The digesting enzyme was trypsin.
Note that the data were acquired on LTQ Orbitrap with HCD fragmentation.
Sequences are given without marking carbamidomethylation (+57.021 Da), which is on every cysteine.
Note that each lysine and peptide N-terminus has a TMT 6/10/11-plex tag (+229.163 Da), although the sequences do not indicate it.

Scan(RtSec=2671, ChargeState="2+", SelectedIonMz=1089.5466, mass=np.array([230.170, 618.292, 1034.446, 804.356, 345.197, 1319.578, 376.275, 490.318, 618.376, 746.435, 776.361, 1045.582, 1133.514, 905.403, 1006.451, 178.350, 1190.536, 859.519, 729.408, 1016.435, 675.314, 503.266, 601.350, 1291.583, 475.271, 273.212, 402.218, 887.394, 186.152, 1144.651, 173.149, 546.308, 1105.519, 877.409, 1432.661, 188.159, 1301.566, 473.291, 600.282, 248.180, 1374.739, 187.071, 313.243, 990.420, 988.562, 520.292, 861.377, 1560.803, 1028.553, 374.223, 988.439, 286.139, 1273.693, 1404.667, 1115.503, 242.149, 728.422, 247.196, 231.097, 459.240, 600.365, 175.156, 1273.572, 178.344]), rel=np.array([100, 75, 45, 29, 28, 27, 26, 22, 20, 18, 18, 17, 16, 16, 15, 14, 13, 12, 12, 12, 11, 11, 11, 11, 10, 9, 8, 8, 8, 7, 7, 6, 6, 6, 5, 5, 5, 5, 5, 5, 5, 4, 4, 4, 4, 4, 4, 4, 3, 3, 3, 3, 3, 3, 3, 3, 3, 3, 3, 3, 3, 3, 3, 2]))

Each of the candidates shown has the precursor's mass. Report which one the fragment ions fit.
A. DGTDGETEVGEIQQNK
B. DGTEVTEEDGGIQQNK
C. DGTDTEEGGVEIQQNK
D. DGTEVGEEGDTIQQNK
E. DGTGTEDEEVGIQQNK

Candidate A.

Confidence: almost certain
Peak identities: 187.071: int GE; 230.170: whole tag; 231.097: int ET; 242.149: int IQ; 286.139: int EVG; 345.197: b1; 374.223: a2; 376.275: y1; 402.218: b2; 473.291: y2-NH3; 475.271: a3; 490.318: y2; 503.266: b3; 600.282: b4-H2O; 600.365: y3-H2O; 601.350: y3-NH3; 618.292: b4; 618.376: y3; 675.314: b5; 728.422: y4-H2O; 729.408: y4-NH3; 746.435: y4; 776.361: a6; 804.356: b6; 859.519: y5; 877.409: a7; 887.394: b7-H2O; 905.403: b7; 988.562: y6; 1006.451: a8; 1016.435: b8-H2O; 1028.553: y7-NH3; 1034.446: b8; 1045.582: y7; 1105.519: a9; 1115.503: b9-H2O; 1133.514: b9; 1144.651: y8; 1190.536: b10; 1273.693: y9; 1291.583: a11; 1301.566: b11-H2O; 1319.578: b11; 1374.739: y10; 1404.667: a12; 1432.661: b12; 1560.803: y12